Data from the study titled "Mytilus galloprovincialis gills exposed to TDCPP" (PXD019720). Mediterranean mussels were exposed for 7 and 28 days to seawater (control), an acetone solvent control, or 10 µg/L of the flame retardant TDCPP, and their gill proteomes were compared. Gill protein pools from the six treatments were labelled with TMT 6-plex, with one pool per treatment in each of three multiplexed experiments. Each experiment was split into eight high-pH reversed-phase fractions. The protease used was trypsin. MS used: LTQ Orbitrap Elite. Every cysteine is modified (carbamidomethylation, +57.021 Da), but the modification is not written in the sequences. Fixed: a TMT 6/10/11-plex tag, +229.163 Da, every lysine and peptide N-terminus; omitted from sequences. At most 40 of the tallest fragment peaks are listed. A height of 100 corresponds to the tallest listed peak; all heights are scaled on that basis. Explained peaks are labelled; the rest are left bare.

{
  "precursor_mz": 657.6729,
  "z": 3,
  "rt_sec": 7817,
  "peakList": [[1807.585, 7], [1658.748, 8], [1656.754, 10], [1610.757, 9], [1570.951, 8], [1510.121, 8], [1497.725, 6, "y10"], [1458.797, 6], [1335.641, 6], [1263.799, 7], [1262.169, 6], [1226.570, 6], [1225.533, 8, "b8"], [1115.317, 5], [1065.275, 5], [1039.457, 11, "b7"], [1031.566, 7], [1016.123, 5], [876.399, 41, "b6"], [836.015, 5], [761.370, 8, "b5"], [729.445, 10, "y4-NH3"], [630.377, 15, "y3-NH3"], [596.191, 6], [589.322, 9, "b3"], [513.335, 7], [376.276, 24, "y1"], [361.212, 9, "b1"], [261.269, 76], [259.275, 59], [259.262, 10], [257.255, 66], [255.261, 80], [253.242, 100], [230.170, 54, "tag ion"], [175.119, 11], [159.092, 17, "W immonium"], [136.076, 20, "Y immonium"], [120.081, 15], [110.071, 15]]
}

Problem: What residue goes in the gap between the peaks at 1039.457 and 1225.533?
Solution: The peaks are 186.076 apart, matching tryptophan (W) with residue mass 186.079.

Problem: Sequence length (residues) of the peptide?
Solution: Number of residues: 12.

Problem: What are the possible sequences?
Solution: MLDGDDYWVDRK - 99%

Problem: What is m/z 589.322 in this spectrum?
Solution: That's b3 at m/z 589.322, in other words the first 3 residues (MLD), charge 1+.